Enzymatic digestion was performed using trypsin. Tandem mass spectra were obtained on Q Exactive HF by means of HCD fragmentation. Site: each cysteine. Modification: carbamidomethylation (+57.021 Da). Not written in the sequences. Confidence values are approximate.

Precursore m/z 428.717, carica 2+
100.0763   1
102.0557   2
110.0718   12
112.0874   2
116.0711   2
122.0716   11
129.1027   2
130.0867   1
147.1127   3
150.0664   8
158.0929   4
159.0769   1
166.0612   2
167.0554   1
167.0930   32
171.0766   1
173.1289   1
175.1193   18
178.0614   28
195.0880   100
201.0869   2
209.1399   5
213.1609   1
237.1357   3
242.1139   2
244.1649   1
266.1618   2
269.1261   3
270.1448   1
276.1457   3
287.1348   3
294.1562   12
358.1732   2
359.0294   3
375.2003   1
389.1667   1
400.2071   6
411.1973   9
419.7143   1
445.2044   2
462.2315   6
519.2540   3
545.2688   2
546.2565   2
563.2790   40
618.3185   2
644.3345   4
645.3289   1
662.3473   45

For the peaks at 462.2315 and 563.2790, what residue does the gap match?
Delta = 101.0475; match: threonine (T) (residue mass 101.0477).

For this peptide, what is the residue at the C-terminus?
R = arginine.

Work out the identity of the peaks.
{"y1 +R": 175.1193, "y3 +AE": 375.2003, "y4 +S": 462.2315, "y5 +T": 563.2790, "y6 +V": 662.3473, "y7^2 +H": 400.2071, "b2 +GH": 195.0880, "b3 +V": 294.1562, "y1-NH3": 158.0929, "y2-NH3": 287.1348, "y3-NH3": 358.1732, "y4-NH3": 445.2044, "y5-H2O": 545.2688, "y5-NH3": 546.2565, "y6-H2O": 644.3345, "b3-H2O": 276.1457, "a2": 167.0930, "a3": 266.1618, "precursor-H2O^2": 419.7143, "int SA": 159.0769, "int AE": 201.0869, "int HV-CO": 209.1399, "int HV": 237.1357, "int TSAE": 389.1667, "E immonium": 102.0557, "H immonium": 110.0718, "R-NH3 immonium": 112.0874}

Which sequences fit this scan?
{"GHVTSAER": "99%"}